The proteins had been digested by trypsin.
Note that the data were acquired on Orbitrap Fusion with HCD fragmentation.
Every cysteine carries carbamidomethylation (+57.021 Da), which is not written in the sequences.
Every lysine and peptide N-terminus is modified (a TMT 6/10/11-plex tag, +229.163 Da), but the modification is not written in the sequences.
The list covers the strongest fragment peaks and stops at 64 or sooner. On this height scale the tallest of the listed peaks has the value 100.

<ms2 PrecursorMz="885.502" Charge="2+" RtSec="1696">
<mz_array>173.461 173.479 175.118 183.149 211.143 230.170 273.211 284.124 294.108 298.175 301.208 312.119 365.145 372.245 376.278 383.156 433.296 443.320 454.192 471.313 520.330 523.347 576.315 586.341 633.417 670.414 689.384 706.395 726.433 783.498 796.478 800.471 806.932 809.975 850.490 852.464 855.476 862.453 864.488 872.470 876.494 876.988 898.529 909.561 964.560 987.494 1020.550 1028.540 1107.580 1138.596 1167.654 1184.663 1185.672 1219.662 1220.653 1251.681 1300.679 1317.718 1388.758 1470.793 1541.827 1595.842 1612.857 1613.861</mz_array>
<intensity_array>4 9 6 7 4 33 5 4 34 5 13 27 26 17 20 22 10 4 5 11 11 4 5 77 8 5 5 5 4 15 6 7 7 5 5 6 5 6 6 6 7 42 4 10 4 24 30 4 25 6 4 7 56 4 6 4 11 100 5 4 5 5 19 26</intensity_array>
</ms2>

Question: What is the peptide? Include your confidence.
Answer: {"EREVEDLFFK": "90%"}

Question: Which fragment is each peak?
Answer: whole tag (230.170), y1+ (376.278), y2+ (523.347), y3+ (670.414), y9++ (706.395), y4+ (783.498), b5+ (872.470), precursor-H2O++ (876.494), precursor-NH3++ (876.988), y5+ (898.529), b6+ (987.494)

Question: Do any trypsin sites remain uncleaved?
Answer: Uncut after R2; total 1.

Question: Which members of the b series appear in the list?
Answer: b5 and b6.